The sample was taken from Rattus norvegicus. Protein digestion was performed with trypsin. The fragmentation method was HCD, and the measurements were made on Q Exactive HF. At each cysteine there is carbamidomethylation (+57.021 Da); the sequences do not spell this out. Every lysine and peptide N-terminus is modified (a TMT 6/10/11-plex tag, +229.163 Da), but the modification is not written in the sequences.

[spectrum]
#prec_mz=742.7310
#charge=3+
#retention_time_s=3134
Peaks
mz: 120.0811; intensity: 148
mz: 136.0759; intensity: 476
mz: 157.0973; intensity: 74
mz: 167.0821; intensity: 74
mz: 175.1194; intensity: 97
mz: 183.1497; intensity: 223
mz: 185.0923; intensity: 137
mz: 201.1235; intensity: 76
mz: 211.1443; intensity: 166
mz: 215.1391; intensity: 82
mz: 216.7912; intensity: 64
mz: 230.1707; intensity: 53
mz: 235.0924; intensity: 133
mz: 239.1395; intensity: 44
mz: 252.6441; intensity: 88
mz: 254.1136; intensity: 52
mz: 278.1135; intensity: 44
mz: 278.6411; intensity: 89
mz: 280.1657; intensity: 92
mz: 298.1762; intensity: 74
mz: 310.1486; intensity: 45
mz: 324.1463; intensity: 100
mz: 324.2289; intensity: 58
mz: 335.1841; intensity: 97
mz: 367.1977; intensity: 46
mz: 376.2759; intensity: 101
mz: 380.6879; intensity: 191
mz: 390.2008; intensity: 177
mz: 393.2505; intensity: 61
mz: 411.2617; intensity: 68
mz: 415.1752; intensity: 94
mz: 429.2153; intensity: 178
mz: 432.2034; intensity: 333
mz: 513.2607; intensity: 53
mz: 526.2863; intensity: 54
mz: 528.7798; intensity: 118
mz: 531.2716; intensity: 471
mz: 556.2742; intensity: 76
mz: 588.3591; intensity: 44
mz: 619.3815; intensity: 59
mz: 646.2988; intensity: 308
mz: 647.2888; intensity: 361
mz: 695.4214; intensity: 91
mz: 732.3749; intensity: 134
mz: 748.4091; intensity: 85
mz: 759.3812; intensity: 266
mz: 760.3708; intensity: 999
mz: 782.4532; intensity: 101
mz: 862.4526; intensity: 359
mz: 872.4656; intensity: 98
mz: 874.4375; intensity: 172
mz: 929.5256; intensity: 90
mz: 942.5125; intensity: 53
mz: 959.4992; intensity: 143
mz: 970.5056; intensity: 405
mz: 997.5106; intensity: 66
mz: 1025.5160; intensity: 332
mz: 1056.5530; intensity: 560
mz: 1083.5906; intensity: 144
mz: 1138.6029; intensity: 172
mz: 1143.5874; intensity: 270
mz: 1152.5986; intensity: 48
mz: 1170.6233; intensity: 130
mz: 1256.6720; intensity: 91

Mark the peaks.
175.1194  y1
432.2034  y3
531.2716  y4
646.2988  y5
759.3812  y6
872.4656  y7
959.4992  y8
1056.5530  y9
528.7798  y9++
1143.5874  y10
1256.6720  y11
390.2008  b1
647.2888  b3
760.3708  b4
970.5056  b6
1083.5906  b7
1170.6233  b8
415.1752  y3-NH3
513.2607  y4-H2O
732.3749  a4
942.5125  a6
157.0973  int(SP-CO)
167.0821  int(SP-H2O)
183.1497  int(LP-CO)
185.0923  int(SP)
201.1235  int(LS)
211.1443  int(LP)
280.1657  int(LSP-H2O)
298.1762  int(LSP)
324.2289  int(LPL)
411.2617  int(PLLS)
526.2863  int(PSLLD)
230.1707  intact tag

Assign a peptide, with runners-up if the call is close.
- CPCLPLLSPSLLDVPCR (confidence 99%)

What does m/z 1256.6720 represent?
m/z 1256.6720 = y11; the last 11 residues (LSPSLLDVPCR), charge 1+.

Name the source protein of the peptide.
Glycogen debranching enzyme (Agl, A6HVA9), residues 1053 to 1069.

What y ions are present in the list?
y1, y3, y4, y5, y6, y7, y8, y9, y10 and y11.

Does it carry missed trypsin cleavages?
Zero missed sites.